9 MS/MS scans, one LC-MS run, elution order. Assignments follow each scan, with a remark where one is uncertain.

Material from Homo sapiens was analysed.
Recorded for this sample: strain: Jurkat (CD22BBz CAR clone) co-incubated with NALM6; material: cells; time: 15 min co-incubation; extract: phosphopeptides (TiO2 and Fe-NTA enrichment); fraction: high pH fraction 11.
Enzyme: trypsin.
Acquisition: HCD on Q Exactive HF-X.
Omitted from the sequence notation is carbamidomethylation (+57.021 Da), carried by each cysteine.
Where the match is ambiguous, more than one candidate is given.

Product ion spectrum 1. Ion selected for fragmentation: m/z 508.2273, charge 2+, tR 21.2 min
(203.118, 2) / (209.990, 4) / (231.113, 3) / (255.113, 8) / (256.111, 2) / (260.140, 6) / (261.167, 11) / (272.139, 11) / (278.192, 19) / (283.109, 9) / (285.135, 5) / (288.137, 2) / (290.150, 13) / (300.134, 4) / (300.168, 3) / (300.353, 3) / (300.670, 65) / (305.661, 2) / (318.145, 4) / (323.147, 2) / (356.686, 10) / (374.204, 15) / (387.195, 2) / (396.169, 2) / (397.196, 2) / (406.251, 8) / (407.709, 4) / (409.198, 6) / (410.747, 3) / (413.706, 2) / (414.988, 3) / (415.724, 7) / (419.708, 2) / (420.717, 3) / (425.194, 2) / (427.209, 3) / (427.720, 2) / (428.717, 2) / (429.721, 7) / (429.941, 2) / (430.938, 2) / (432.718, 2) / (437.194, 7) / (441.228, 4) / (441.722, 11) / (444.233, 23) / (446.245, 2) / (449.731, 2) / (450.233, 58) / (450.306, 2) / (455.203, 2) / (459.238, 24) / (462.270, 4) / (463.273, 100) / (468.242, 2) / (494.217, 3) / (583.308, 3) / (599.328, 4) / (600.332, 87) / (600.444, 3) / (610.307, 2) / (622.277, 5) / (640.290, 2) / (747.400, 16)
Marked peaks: 278.192 y2, 406.251 y3, 463.273 y4, 600.332 y5, 300.670 y5++, 747.400 y6, 374.204 y6++, 261.167 y2-NH3, 446.245 y4-NH3, 583.308 y5-NH3, 415.724 y7-H3PO4++, 318.145 b3-H3PO4, 455.203 b4-H3PO4, 640.290 b6-H3PO4, 459.238 parent-H3PO4++, 285.135 int FH, 323.147 int HGQ
Ranked matches:
- ST[Phospho]FHGQPR[Label:13C(6)] (uncertain)
- S[Phospho]TFHGQPR[Label:13C(6)] (outside chance)
Same sequence; the site is what is uncertain.
Organism: Homo sapiens
Measured neutral mass: 1014.440 Da

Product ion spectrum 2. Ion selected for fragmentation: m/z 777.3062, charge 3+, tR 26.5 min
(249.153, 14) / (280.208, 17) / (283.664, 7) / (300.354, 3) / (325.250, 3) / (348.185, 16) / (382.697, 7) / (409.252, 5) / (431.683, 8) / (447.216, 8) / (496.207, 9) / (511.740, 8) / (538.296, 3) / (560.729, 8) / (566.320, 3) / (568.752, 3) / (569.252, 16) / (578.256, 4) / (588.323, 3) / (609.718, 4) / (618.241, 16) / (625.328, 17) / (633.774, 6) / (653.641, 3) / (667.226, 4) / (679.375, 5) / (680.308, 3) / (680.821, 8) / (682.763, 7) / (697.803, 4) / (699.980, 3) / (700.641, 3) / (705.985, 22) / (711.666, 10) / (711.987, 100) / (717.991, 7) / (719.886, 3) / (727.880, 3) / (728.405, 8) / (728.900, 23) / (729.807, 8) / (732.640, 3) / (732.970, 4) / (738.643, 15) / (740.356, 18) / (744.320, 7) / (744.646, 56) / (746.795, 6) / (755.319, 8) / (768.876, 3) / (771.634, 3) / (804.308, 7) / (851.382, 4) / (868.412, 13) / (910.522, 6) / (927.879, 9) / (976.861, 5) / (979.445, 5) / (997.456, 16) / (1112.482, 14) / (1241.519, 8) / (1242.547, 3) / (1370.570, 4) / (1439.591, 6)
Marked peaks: 280.208 y2, 409.252 y3, 538.296 y4, 625.328 y5, 740.356 y6, 868.412 y7, 997.456 y8, 1112.482 y9, 1241.519 y10, 1370.570 y11, 325.250 b2, 249.153 b4++, 609.718 b9++, 667.226 b10++, 851.382 y7-NH3, 979.445 y8-H2O, 1439.591 y12-H3PO4, 566.320 b5-H3PO4, 283.664 b5-H3PO4++, 348.185 b6-H3PO4++, 431.683 b7-H3PO4++, 496.207 b8-H3PO4++, 560.729 b9-H3PO4++, 618.241 b10-H3PO4++, 682.763 b11-H3PO4++, 746.795 b12-H3PO4++, 804.308 b13-H3PO4++, 976.861 b16-H3PO4++, 744.646 parent-H3PO4+++, 771.634 parent-NH3+++
Ranked matches:
- R[Label:13C(6)]R[Label:13C(6)]GDS[Phospho]ES[Phospho]EEDEQDSEEVR[Label:13C(6)] (secure)
Organism: Homo sapiens
Measured neutral mass: 2328.897 Da

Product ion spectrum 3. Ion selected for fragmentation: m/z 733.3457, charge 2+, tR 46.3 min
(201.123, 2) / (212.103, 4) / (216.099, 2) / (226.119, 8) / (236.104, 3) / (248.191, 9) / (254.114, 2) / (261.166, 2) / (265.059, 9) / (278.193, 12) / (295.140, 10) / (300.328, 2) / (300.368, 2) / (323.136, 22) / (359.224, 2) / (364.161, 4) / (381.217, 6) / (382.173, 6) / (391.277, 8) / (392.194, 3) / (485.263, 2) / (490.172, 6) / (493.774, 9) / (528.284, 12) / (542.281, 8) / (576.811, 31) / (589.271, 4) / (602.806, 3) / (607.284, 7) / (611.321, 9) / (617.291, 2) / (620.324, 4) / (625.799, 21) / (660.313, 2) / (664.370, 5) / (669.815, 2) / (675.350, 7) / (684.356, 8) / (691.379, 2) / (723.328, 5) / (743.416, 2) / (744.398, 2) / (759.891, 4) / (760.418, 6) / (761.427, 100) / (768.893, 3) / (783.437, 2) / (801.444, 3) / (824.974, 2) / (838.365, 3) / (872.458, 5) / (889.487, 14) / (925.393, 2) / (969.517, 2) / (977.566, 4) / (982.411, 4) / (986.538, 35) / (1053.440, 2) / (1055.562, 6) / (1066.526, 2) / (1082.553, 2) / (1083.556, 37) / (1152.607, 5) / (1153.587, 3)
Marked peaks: 278.193 y2, 391.277 y3, 664.370 y6, 761.427 y7, 381.217 y7++, 889.487 y8, 986.538 y9, 493.774 y9++, 625.799 y11++, 216.099 b3, 261.166 y2-NH3, 743.416 y7-H2O, 744.398 y7-NH3, 872.458 y8-NH3, 969.517 y9-NH3, 485.263 y9-NH3++, 1055.562 y10-H3PO4, 528.284 y10-H3PO4++, 1152.607 y11-H3PO4, 576.811 y11-H3PO4++, 617.291 y11-NH3++, 620.324 y12-H3PO4++, 660.313 y12-H2O++, 295.140 b4-H2O, 382.173 b5-H3PO4, 607.284 b7-H3PO4, 684.356 parent-H3PO4++, 226.119 int PQ, 265.059 int PS[Phospho], 490.172 int PS[Phospho]PQ
Ranked matches:
- AGSPS[Phospho]PQPSGELPR[Label:13C(6)] (secure)
Organism: Homo sapiens
Measured neutral mass: 1464.677 Da

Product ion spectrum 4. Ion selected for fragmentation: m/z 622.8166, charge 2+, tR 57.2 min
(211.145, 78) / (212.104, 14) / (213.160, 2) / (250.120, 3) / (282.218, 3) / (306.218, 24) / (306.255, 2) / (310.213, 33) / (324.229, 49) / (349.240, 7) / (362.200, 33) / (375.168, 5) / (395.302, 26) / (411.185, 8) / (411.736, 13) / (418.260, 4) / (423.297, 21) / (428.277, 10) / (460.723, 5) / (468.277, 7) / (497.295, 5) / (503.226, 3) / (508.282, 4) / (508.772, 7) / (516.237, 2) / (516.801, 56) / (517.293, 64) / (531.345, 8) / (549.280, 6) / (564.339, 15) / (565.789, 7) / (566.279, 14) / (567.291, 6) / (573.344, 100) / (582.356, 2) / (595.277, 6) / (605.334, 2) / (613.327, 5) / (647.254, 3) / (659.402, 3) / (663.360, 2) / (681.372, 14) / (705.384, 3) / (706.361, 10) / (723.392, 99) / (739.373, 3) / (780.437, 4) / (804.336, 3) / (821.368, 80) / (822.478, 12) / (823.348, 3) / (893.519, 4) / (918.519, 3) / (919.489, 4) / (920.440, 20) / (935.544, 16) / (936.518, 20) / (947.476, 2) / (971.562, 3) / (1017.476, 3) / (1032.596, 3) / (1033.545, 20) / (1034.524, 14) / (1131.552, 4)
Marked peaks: 349.240 y3, 516.237 y4, 920.440 y7, 460.723 y7++, 1131.552 y9, 566.279 y9++, 211.145 b2, 418.260 y4-H3PO4, 531.345 y5-H3PO4, 659.402 y6-H3PO4, 739.373 y6-H2O, 822.478 y7-H3PO4, 411.736 y7-H3PO4++, 936.518 y8-H3PO4, 1017.476 y8-NH3, 1033.545 y9-H3PO4, 517.293 y9-H3PO4++, 375.168 int PNY, 503.226 int PNYQ
Ranked matches:
- IPNYQLS[Phospho]PTK[Label:2H(4)] (secure)
Organism: Homo sapiens
Measured neutral mass: 1243.619 Da

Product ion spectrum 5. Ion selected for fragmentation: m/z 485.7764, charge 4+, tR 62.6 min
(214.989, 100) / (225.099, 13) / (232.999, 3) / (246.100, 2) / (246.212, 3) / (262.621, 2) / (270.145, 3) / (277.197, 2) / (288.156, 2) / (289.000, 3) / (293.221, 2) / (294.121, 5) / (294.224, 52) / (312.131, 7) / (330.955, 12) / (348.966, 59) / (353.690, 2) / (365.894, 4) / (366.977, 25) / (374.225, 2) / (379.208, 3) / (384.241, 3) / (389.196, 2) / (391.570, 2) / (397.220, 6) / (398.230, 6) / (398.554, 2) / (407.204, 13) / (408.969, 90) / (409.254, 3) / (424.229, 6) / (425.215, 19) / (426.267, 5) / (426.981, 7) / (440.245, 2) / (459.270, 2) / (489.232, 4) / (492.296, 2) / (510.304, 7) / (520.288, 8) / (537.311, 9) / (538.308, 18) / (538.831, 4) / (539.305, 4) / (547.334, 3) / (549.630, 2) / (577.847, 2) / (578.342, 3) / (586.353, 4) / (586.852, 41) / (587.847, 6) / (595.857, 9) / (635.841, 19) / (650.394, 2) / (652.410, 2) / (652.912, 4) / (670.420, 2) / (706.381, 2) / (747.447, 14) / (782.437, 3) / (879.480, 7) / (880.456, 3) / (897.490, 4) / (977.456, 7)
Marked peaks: 294.224 y2, 409.254 y3, 537.311 y4, 650.394 y5, 747.447 y6, 374.225 y6++, 635.841 y10++, 424.229 y10+++, 225.099 b2, 312.131 b3, 425.215 b4, 670.420 b6, 384.241 b7++, 398.554 b10+++, 549.630 b14+++, 277.197 y2-NH3, 586.852 y10-H3PO4++, 652.912 y11-H3PO4++, 294.121 b3-H2O, 407.204 b4-H2O, 520.288 b5-H2O, 652.410 b6-H2O, 397.220 a4, 270.145 int SSI-H2O, 288.156 int SSI
Ranked matches:
- HSSILK[Label:2H(4)]PPR[Label:13C(6)]S[Phospho]PLQDLR[Label:13C(6)] (secure)
Organism: Homo sapiens
Measured neutral mass: 1939.076 Da

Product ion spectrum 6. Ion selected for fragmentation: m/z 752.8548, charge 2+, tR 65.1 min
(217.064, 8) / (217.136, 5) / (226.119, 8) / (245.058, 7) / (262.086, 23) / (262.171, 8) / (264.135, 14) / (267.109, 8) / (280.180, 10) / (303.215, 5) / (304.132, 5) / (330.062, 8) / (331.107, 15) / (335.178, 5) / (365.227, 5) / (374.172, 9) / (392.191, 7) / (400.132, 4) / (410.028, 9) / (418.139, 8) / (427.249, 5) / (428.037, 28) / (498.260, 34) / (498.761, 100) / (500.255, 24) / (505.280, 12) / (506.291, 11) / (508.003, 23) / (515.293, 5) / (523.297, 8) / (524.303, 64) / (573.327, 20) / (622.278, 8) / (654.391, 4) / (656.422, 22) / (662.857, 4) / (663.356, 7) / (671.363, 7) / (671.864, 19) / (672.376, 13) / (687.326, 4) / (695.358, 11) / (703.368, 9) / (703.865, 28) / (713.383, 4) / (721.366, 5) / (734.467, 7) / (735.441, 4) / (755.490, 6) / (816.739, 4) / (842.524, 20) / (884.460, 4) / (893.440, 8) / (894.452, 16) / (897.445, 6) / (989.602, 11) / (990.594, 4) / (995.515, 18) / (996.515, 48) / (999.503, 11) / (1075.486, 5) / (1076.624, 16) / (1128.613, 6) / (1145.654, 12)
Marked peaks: 280.180 y2, 427.249 y3, 524.303 y4, 656.422 y5, 755.490 y6, 842.524 y7, 1076.624 y9, 262.086 b2, 262.171 y2-H2O, 506.291 y4-H2O, 1145.654 y10-H3PO4, 573.327 y10-H3PO4++, 245.058 b2-NH3, 331.107 b3-H3PO4, 418.139 b4-H3PO4, 703.865 parent-H3PO4++, 374.172 int PFE
Ranked matches:
- M[Oxidation]NS[Phospho]SFSVK[Label:2H(4)]PFEK[Label:2H(4)] (secure)
Organism: Homo sapiens
Measured neutral mass: 1503.695 Da

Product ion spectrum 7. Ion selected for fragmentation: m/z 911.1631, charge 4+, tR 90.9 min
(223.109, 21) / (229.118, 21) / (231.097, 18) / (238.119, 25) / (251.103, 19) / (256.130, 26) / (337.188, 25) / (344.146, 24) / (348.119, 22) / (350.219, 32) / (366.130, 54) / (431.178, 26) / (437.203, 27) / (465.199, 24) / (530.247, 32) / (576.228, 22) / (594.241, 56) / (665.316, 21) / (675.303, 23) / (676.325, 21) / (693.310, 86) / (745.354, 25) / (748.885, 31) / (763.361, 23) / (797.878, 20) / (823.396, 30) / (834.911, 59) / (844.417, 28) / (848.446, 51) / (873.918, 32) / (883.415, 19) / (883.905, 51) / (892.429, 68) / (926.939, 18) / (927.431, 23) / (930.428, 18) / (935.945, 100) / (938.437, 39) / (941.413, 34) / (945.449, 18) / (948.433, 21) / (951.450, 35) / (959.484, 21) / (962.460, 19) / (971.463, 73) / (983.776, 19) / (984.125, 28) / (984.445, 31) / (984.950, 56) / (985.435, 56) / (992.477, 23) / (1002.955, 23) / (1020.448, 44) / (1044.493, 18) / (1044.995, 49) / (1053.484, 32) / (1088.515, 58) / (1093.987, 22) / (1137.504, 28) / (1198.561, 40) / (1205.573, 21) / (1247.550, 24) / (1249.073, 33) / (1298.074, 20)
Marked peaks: 797.878 y13++, 883.905 y15++, 941.413 y16++, 1020.448 y18++, 1093.987 y19++, 1137.504 y20++, 1247.550 y22++, 1298.074 y23++, 983.776 y27+++, 251.103 b2, 366.130 b3, 465.199 b4, 594.241 b5, 693.310 b6, 948.433 b9, 1205.573 b12, 745.354 y12-H2O++, 748.885 y13-H3PO4++, 834.911 y15-H3PO4++, 892.429 y16-H3PO4++, 935.945 y17-H3PO4++, 971.463 y18-H3PO4++, 1044.995 y19-H3PO4++, 1088.515 y20-H3PO4++, 1198.561 y22-H3PO4++, 1249.073 y23-H3PO4++, 348.119 b3-H2O, 576.228 b5-H2O, 675.303 b6-H2O, 930.428 b9-H2O, 223.109 a2, 437.203 a4, 665.316 a6, 229.118 int VE, 238.119 int PAS-H2O, 256.130 int PAS, 344.146 int DVE, 431.178 int SDVE
Ranked matches:
- YSDVEVPASVTGYSFASDGDSGTCS[Phospho]PLR[Label:13C(6)]HSFQK[Label:2H(4)] (uncertain)
- YSDVEVPASVTGYSFASDGDSGTCSPLR[Label:13C(6)]HS[Phospho]FQK[Label:2H(4)] (outside chance)
- YSDVEVPASVTGYSFASDGDS[Phospho]GTCSPLR[Label:13C(6)]HSFQK[Label:2H(4)] (outside chance)
- YSDVEVPASVTGYSFASDGDSGT[Phospho]CSPLR[Label:13C(6)]HSFQK[Label:2H(4)] (outside chance)
Same sequence; the site is what is uncertain.
Organism: Homo sapiens
Measured neutral mass: 3640.623 Da

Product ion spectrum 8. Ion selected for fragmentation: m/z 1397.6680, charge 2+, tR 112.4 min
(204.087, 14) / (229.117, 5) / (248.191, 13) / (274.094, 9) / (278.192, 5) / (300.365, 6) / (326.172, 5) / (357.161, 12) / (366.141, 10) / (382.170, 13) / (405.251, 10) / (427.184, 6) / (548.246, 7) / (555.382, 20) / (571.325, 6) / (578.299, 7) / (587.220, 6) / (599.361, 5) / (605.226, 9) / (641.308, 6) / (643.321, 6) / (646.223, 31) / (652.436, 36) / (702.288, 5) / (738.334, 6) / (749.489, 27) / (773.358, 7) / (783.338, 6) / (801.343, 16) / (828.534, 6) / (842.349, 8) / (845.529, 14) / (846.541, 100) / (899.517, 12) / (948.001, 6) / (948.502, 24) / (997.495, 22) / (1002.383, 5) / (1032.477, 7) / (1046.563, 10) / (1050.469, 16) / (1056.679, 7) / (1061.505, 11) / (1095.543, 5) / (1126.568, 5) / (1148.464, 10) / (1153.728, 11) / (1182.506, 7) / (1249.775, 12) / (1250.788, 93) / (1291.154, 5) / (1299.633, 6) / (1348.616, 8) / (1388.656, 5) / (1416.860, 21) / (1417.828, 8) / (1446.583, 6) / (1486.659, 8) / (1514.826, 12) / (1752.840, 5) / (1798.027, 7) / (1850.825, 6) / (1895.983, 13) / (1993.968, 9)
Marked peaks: 248.191 y2, 555.382 y5, 652.436 y6, 749.489 y7, 846.541 y8, 1056.679 y10, 1153.728 y11, 1250.788 y12, 1514.826 y14, 1993.968 y18, 997.495 y18++, 1095.543 y20++, 605.226 b5, 702.288 b6, 801.343 b7, 1416.860 y14-H3PO4, 1895.983 y18-H3PO4, 948.502 y18-H3PO4++, 1046.563 y20-H3PO4++, 1126.568 y21-H3PO4++, 427.184 b4-H2O, 587.220 b5-H2O, 783.338 b7-H2O, 1182.506 b11-H3PO4, 1446.583 b13-H3PO4, 1850.825 b17-H3PO4, 773.358 a7, 1388.656 parent-H2O++, 229.117 int EV, 357.161 int VCP, 405.251 int PPPL, 599.361 int PPPLPP
Ranked matches:
- ESEVCPVPTNS[Phospho]PS[Phospho]PPPLPPPPPLPK[Label:2H(4)] (probable)
- ESEVCPVPT[Phospho]NSPS[Phospho]PPPLPPPPPLPK[Label:2H(4)] (outside chance)
Same sequence; the site is what is uncertain.
Organism: Homo sapiens
Measured neutral mass: 2793.321 Da

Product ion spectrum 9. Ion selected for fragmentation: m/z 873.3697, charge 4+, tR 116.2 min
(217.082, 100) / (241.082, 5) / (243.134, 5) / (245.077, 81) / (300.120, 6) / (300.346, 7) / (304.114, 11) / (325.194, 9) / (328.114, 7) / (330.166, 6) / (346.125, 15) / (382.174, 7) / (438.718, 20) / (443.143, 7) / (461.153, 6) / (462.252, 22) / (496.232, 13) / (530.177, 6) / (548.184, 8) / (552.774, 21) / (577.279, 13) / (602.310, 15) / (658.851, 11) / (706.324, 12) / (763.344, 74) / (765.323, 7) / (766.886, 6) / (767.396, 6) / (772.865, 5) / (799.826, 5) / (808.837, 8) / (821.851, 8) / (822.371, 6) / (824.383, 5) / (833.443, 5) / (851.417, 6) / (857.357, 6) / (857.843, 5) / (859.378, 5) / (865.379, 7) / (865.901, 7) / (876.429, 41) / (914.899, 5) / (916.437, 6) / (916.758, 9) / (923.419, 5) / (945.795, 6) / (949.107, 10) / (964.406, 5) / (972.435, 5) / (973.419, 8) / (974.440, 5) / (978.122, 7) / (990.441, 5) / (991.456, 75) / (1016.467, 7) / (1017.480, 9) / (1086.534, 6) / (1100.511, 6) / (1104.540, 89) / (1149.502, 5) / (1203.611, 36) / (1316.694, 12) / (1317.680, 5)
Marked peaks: 325.194 y3, 462.252 y4, 577.279 y5, 706.324 y6, 763.344 y7, 382.174 y7++, 876.429 y8, 438.718 y8++, 991.456 y9, 496.232 y9++, 1104.540 y10, 552.774 y10++, 1203.611 y11, 602.310 y11++, 1316.694 y12, 658.851 y12++, 766.886 y14++, 245.077 b2, 346.125 b3, 461.153 b4, 548.184 b5, 1086.534 y10-H2O, 1149.502 y21-H3PO4++, 328.114 b3-H2O, 443.143 b4-H2O, 530.177 b5-H2O, 964.406 b9-H2O, 217.082 a2, 243.134 int EL, 300.120 int DSP, 304.114 int TDS, 330.166 int SEL
Ranked matches:
- DETDSPTVHLGLDS[Phospho]DS[Phospho]ESELVIDLGEDHSGR[Label:13C(6)] (uncertain)
- DETDSPT[Phospho]VHLGLDSDS[Phospho]ESELVIDLGEDHSGR[Label:13C(6)] (outside chance)
- DETDSPT[Phospho]VHLGLDS[Phospho]DSESELVIDLGEDHSGR[Label:13C(6)] (outside chance)
Same sequence; the site is what is uncertain.
Measured neutral mass: 3489.450 Da